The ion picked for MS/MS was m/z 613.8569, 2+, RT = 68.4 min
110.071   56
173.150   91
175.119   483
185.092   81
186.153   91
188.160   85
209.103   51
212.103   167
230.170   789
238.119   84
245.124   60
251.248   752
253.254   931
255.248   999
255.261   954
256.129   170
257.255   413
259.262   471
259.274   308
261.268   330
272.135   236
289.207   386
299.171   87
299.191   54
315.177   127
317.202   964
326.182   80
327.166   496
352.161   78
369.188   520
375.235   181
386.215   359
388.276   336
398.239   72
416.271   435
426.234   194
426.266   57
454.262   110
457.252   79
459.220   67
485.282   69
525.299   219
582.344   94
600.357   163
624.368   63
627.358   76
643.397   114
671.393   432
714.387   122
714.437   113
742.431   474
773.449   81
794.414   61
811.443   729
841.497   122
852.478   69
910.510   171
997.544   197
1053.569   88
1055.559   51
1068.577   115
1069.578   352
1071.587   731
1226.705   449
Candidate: [+229.1629]-SVPSAAVPNR
Assignment confidence: 0.99
Mods: a TMT 6/10/11-plex tag on the N-terminus
Formula: C50[13C]4H92N15[15N]O16
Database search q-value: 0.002
Source protein: Uncharacterized protein (MGAL_10B060635, A0A8B6GB76)
Residues: 148-157
Protein's organism: Mytilus galloprovincialis
Peptide ends: one end was not made by the enzyme
Stretches of unproven order: P8-N9
Labelled peaks:
110.071   56 = ?
173.150   91 = ?
175.119   483 = y1
185.092   81 = ?
186.153   91 = ?
188.160   85 = ?
209.103   51 = ?
212.103   167 = ?
230.170   789 = whole tag
238.119   84 = internal-PSA-H2O
245.124   60 = ?
251.248   752 = ?
253.254   931 = ?
255.248   999 = ?
255.261   954 = ?
256.129   170 = internal-PSA
257.255   413 = ?
259.262   471 = ?
259.274   308 = ?
261.268   330 = ?
272.135   236 = y2-NH3
289.207   386 = a1
299.171   87 = ?
299.191   54 = ?
315.177   127 = ?
317.202   964 = b1
326.182   80 = ?
327.166   496 = internal-PSAA
352.161   78 = ?
369.188   520 = y3-NH3
375.235   181 = ?
386.215   359 = y3
388.276   336 = a2
398.239   72 = ?
416.271   435 = b2
426.234   194 = internal-PSAAV
426.266   57 = ?
454.262   110 = ?
457.252   79 = ?
459.220   67 = ?
485.282   69 = y4
525.299   219 = ?
582.344   94 = b4-H2O
600.357   163 = b4
624.368   63 = ?
627.358   76 = y6
643.397   114 = a5
671.393   432 = b5
714.387   122 = y7
714.437   113 = a6
742.431   474 = b6
773.449   81 = ?
794.414   61 = y8-NH3
811.443   729 = y8
841.497   122 = b7
852.478   69 = ?
910.510   171 = y9
997.544   197 = ?
1053.569   88 = ?
1055.559   51 = ?
1068.577   115 = ?
1069.578   352 = ?
1071.587   731 = ?
1226.705   449 = parent

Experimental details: The analysed material came from Mytilus galloprovincialis. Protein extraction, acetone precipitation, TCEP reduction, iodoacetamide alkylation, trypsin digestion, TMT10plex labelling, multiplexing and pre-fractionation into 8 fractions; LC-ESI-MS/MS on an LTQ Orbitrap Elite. Sample conditions: material: oocytes; multiplexed conditions: seawater control, DMSO 1.5 M, ethylene glycol 1.5 M, each cryoprotectant with flash freezing or monitored slow freezing; fraction: 4. Peptides were generated by digestion with trypsin. Source instrument: LTQ Orbitrap Elite.